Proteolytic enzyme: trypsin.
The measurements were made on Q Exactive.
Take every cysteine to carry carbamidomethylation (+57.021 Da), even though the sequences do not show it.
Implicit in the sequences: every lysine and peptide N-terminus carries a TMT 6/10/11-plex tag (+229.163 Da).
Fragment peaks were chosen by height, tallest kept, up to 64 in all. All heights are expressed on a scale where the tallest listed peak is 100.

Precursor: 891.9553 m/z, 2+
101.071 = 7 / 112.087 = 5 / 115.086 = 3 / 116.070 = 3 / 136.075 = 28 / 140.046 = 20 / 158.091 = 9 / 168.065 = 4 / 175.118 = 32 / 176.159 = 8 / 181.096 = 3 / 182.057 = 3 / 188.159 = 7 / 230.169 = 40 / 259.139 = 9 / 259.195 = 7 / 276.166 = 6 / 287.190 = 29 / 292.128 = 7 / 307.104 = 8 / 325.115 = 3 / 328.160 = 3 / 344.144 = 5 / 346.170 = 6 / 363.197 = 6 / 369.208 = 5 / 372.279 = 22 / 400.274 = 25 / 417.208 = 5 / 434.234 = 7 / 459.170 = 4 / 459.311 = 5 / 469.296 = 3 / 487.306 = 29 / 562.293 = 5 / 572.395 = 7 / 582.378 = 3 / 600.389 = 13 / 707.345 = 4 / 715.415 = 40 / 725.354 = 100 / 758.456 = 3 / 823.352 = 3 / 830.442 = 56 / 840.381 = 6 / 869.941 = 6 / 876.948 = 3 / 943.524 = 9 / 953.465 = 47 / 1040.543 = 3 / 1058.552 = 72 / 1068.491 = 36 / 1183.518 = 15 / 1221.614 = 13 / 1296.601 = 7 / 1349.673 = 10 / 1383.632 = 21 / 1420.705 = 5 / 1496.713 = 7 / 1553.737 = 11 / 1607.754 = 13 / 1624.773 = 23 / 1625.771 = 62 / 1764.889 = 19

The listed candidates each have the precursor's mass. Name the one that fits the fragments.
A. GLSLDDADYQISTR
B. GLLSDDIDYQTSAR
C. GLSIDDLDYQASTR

Choice C (GLSIDDLDYQASTR).

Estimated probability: 99%
Assignments:
y1: 175.118
y2: 276.166
y3: 363.197
y4: 434.234
y5: 562.293
y6: 725.354
y7: 840.381
y8: 953.465
y9: 1068.491
y10: 1183.518
y11: 1296.601
y12: 1383.632
y13: 1496.713
b1: 287.190
b2: 400.274
b3: 487.306
b4: 600.389
b5: 715.415
b6: 830.442
b7: 943.524
b8: 1058.552
b9: 1221.614
b10: 1349.673
b11: 1420.705
y1-NH3: 158.091
y2-NH3: 259.139
y3-NH3: 346.170
y4-NH3: 417.208
y6-H2O: 707.345
y7-NH3: 823.352
b3-H2O: 469.296
b4-H2O: 582.378
b8-H2O: 1040.543
a1: 259.195
a2: 372.279
a3: 459.311
a4: 572.395
internal YQ: 292.128
internal IDD: 344.144
internal DDLD: 459.170
Imm-Q: 101.071
Imm-R-NH3: 112.087
Imm-Y: 136.075
intact tag: 230.169